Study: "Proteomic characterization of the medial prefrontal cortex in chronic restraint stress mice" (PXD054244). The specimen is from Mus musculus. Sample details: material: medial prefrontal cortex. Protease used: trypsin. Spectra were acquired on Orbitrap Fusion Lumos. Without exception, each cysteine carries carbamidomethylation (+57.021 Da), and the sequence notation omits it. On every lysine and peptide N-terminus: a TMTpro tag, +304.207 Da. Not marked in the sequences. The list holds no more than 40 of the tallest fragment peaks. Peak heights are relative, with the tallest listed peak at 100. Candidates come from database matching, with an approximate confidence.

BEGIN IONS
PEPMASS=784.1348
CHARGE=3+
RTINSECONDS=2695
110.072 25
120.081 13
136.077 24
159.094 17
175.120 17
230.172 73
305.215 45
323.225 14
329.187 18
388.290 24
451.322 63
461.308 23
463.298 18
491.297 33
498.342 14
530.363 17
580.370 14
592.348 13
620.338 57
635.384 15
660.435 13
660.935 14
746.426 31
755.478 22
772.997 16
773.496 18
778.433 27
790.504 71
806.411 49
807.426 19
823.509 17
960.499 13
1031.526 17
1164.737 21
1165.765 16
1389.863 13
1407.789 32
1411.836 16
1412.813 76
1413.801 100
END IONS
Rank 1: WEWPGAPKPLEK
Certainty: confident, 99%
Modifications: only the fixed ones
Molecular formula: C94[13C]21H175N19[15N]6O26
Theoretical neutral mass: 2349.3667 Da
Share of listed intensity explained: 46%
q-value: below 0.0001
Organism: Mus musculus
Observed mass: 2349.383 Da
Residues the ladder does not order: P4-G5, P7-K8, P9-L10
Peak identities: 159.094 W immonium, 305.215 tag ion, 451.322 y1, 463.298 a1, 491.297 b1, 580.370 y2, 592.348 a2, 620.338 b2, 660.435 y6++, 660.935 y6++ M+1, 755.478 PGAPK internal, 772.997 y9++, 773.496 y9++ M+1, 778.433 a3, 790.504 y4, 806.411 b3, 960.499 b5, 1031.526 b6